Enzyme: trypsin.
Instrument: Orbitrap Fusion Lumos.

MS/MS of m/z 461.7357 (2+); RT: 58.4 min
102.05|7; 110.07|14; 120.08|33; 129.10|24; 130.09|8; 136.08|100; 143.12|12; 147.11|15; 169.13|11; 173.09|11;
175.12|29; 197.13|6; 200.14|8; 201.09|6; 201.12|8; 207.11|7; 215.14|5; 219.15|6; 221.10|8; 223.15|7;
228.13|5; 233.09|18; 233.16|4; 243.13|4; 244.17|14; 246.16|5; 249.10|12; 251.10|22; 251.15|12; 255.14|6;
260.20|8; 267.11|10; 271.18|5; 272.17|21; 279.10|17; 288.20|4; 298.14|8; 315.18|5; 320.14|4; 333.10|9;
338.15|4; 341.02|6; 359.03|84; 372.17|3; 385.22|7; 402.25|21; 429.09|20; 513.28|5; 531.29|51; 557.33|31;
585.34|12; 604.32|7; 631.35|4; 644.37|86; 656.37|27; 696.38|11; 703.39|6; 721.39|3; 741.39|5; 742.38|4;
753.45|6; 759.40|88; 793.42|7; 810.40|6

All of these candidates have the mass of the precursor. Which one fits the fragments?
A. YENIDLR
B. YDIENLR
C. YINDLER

Answer: B, YDIENLR. Totals of matched b and y ions: 3 for A, 7 for B and 2 for C.

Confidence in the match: almost certain
Assigned peaks: {"175.12": "y(1)", "288.20": "y(2)", "402.25": "y(3)", "531.29": "y(4)", "644.37": "y(5)", "759.40": "y(6)", "279.10": "b(2)", "271.18": "y(2)-NH3", "385.22": "y(3)-NH3", "513.28": "y(4)-H2O", "741.39": "y(6)-H2O", "742.38": "y(6)-NH3", "251.10": "a(2)", "200.14": "int NL-CO", "215.14": "int IE-CO", "228.13": "int NL", "243.13": "int IE", "102.05": "immonium E", "136.08": "immonium Y"}